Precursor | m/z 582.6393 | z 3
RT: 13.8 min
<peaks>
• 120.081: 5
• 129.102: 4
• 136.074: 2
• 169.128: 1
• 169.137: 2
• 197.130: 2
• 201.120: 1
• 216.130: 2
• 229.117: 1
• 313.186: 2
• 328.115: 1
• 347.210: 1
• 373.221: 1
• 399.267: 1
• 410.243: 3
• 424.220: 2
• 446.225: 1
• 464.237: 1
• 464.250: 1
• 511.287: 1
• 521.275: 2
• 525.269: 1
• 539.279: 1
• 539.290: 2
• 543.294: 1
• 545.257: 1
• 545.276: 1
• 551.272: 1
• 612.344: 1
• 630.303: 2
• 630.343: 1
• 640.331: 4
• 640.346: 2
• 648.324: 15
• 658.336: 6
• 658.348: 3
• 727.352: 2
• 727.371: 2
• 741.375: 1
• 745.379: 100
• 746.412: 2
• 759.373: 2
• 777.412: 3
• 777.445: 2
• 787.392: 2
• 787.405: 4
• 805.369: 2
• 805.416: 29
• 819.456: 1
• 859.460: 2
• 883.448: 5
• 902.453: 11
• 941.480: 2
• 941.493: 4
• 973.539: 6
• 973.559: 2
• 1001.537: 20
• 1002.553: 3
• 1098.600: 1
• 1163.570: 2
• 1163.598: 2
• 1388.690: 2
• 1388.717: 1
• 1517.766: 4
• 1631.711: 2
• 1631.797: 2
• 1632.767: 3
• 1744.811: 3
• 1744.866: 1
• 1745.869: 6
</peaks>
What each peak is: y4 = 464.237; y5 +S = 551.272; y6 +P = 648.324; y7 +P = 745.379; y9 +PV = 941.493; b5 = 545.257; b6 +L = 658.336; b7 +F = 805.416; b8 +P = 902.453; b9 +V = 1001.537; b10 +P = 1098.600; y4-H2O = 446.225; y6-H2O = 630.303; y7-H2O = 727.371; b6-H2O = 640.331; b7-H2O = 787.392; a6 = 630.343; a7 = 777.412; a9 = 973.539; internal-PV-CO = 169.137; internal-PV = 197.130; internal-PSK = 313.186; internal-PPSK = 410.243; internal-PPSKE = 539.290; immonium F = 120.081; b9 isotope = 1002.553
Likeliest peptide: AKEESLFPVPPSKETS (very strong)
Modifications: none; Precursor mass error: +4.4 ppm; Matched intensity: 71%; Bond coverage: 8 of 15; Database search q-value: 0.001; Species: Homo sapiens; Observed mass: 1744.896 Da

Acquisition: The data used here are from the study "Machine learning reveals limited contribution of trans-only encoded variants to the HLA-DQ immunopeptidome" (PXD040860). Sample: Homo sapiens. Keep in mind that nobody digested this sample with a protease before measuring it. Acquired on TripleTOF 5600.